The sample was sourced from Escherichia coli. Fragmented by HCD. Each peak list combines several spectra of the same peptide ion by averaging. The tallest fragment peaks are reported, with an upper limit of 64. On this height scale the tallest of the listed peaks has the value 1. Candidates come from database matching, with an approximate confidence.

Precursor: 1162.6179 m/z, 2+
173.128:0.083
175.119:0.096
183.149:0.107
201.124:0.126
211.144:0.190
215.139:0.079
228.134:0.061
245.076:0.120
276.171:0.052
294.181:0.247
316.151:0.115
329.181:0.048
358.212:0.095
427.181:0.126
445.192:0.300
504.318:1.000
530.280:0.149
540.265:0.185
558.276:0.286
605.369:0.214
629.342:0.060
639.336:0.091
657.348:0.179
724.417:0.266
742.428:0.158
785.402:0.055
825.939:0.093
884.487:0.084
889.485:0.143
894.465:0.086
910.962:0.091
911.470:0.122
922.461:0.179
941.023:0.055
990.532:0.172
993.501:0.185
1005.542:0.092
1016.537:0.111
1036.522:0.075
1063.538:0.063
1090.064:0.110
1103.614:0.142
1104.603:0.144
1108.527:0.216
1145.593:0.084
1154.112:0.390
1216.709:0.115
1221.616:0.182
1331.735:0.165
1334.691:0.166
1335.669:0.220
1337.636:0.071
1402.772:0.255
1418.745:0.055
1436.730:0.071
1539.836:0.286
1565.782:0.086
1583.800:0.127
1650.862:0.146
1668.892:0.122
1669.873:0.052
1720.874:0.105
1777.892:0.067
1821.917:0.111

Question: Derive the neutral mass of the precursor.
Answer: Evaluating 2 × (m/z − 1.00728) gives 2323.221 Da.

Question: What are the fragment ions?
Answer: 294.181 (y2 +FK), 504.318 (y4 +PL), 605.369 (y5 +T), 742.428 (y6 +H), 889.485 (y7 +F), 990.532 (y8 +T), 1103.614 (y9 +L), 1216.709 (y10 +I), 1331.735 (y11 +D), 1402.772 (y12 +A), 1539.836 (y13 +H), 201.124 (b2 +SL), 316.151 (b3 +D), 445.192 (b4 +E), 558.276 (b5 +L), 657.348 (b6 +V), 785.402 (b7 +Q), 922.461 (b8 +H), 993.501 (b9 +A), 1108.527 (b10 +D), 1221.616 (b11 +I), 1334.691 (b12 +L), 910.962 (b16++), 276.171 (y2-H2O), 724.417 (y6-H2O), 1650.862 (y14-NH3), 825.939 (y14-NH3++), 427.181 (b4-H2O), 540.265 (b5-H2O), 639.336 (b6-H2O), 1565.782 (b14-NH3), 173.128 (a2), 530.280 (a5), 629.342 (a6), 894.465 (a8), 1154.112 (p-NH3++), 183.149 (int(PL-CO)), 211.144 (int(PL)), 215.139 (int(LT)), 228.134 (int(VQ)), 245.076 (int(DE)), 358.212 (int(PLF)), 911.470 (b16++ isotope), 1104.603 (y9 isotope)

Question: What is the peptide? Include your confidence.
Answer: SLDELVQHADILTFHTPLFK (99%)

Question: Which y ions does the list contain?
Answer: y2, y4, y5, y6, y7, y8, y9, y10, y11, y12 and y13.

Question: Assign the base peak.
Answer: The ion observed at m/z 504.318 is y4. It represents the last 4 residues (PLFK), charge 1+.

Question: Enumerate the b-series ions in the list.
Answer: b2, b3, b4, b5, b6, b7, b8, b9, b10, b11, b12 and b16.

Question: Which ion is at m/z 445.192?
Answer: The peak at m/z 445.192 is b4: the first 4 residues (SLDE), charge 1+.